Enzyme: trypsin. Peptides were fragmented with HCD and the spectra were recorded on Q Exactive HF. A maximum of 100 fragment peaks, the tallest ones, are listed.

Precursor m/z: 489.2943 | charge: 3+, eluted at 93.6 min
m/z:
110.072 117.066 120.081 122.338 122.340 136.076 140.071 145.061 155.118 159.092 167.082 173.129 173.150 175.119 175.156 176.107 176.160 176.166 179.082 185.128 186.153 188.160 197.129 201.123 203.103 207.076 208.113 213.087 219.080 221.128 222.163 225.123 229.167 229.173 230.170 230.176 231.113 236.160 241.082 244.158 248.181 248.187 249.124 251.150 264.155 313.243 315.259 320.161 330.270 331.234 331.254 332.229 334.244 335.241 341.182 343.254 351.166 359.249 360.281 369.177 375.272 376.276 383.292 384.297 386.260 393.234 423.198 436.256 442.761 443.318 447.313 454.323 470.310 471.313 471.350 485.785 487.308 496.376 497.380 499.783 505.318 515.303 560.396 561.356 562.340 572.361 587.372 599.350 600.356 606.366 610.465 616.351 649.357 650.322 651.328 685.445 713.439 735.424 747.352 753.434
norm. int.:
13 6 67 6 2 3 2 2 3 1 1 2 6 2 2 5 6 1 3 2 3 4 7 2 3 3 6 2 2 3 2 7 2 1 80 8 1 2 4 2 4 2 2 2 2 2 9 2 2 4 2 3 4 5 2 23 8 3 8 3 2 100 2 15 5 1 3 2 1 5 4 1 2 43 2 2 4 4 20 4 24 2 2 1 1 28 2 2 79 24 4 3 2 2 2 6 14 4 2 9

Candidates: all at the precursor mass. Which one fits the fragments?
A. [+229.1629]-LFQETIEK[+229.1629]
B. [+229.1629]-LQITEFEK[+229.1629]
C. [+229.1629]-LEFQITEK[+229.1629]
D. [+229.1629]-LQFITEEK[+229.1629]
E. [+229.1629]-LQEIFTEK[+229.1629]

The peptide is [+229.1629]-LQEIFTEK[+229.1629] (E).

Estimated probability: 0.99
Explained peaks: 376.28 [y1] | 230.17 [tag ion] | 600.36 [b3] | 120.08 [imm(F)] | 471.31 [b2] | 572.36 [a3] | 606.37 [y3] | 505.32 [y2] | 343.25 [b1] | 713.44 [b4] | 753.43 [y4] | 315.26 [a1] | 685.45 [a4] | 443.32 [a2] | 735.42 [y4-H2O] | 487.31 [y2-H2O] | 221.13 [int(FT-CO)] | 359.25 [y1-NH3] | 244.16 [y2-H2O(2+)] | 249.12 [int(FT)] | 231.11 [int(FT-H2O)]